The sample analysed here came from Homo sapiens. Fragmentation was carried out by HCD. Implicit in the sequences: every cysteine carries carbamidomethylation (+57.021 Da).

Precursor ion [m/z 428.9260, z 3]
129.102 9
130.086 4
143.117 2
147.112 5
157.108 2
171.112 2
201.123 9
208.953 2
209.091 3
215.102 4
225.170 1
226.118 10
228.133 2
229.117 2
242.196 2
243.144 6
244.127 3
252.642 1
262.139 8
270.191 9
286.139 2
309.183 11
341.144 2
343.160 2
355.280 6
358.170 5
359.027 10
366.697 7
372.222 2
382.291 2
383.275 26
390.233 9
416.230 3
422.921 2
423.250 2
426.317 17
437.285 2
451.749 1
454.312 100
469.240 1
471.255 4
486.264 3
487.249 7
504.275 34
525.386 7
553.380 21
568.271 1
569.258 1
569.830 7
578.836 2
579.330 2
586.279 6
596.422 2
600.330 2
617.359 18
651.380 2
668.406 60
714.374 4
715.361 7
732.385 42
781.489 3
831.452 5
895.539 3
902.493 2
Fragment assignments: {"129.10": "y1-H2O", "130.09": "y1-NH3", "143.12": "internal AV-CO", "147.11": "y1", "171.11": "internal AV", "201.12": "internal DI-CO", "215.10": "internal VD", "228.13": "internal IN", "229.12": "internal DI", "242.20": "a2", "243.14": "internal NK", "244.13": "y2-H2O", "252.64": "y4²⁺", "262.14": "y2", "270.19": "b2", "286.14": "internal AVD", "309.18": "y5²⁺", "343.16": "internal DIN", "355.28": "a3", "358.17": "internal NKD", "366.70": "y6²⁺", "372.22": "y3-H2O", "383.28": "b3", "390.23": "y3", "416.23": "y7²⁺", "422.92": "parent-H2O³⁺", "423.25": "parent-NH3³⁺", "426.32": "a4", "437.29": "b4-NH3", "451.75": "y8²⁺", "454.31": "b4", "471.26": "internal DINK", "486.26": "y4-H2O", "487.25": "y4-NH3", "504.28": "y4", "525.39": "a5", "553.38": "b5", "569.83": "b10²⁺", "600.33": "y5-NH3", "617.36": "y5", "651.38": "b6-NH3", "668.41": "b6", "714.37": "y6-H2O", "715.36": "y6-NH3", "732.39": "y6", "781.49": "b7", "831.45": "y7", "895.54": "b8", "902.49": "y8"}
Call: RIIAVDINKDK
ID confidence: 0.99
Modified residues: none
Chemical formula: C56H101N17O17
Theoretical neutral mass: 1283.7561 Da
Precursor error: +0.0 ppm
Explained intensity: 91%
Neutral mass: 1283.756 Da